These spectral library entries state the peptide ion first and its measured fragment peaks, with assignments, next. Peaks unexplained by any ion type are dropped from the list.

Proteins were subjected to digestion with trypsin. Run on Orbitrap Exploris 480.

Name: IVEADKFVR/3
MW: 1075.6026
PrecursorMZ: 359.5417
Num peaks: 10
185.164 76 a2
274.187 34 y2
332.693 31 y5^2
368.212 49 y6^2
423.725 73 y7-18^2
432.729 66 y7^2
482.263 53 y8^2
549.347 65 y4
664.381 39 y5
735.414 100 y6
Probability: 99%